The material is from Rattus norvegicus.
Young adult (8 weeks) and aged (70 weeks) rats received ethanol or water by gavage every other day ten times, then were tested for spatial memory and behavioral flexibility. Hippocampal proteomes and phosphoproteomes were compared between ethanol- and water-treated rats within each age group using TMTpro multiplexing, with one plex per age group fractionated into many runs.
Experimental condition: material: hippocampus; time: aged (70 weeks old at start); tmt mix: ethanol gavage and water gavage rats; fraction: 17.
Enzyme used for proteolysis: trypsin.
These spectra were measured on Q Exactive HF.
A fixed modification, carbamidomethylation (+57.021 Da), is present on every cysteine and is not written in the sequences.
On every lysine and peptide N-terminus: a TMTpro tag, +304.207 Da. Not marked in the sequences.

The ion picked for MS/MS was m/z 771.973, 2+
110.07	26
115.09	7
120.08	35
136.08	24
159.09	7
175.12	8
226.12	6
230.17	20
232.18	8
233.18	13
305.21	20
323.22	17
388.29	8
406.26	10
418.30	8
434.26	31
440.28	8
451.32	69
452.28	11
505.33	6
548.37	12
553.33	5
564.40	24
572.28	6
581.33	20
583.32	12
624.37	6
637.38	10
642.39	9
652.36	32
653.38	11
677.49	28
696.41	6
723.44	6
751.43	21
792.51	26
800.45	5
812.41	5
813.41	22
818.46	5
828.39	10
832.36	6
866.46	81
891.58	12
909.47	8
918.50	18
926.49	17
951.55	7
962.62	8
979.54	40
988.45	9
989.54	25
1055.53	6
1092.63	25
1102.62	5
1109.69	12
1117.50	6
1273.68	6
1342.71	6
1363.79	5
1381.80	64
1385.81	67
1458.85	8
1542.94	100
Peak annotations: imm. F at 120.08; cleaved tag at 305.21; a1 at 406.26; b1 at 434.26; y1 at 451.32; a2 at 553.33; y2 at 564.40; b2 at 581.33; a3 at 624.37; b3 at 652.36; y3 at 677.49; a4 at 723.44; b4 at 751.43; y4 at 792.51; b5 at 866.46; y5 at 891.58; a6 at 951.55; y6 at 962.62; b6 at 979.54; b7 at 1092.63; y7 at 1109.69; prec at 1542.94
What it could be:
  EFAVDIIK | very strong
Organism: Rattus norvegicus
Neutral mass: 1541.931 Da
Residues whose order the peaks leave open: none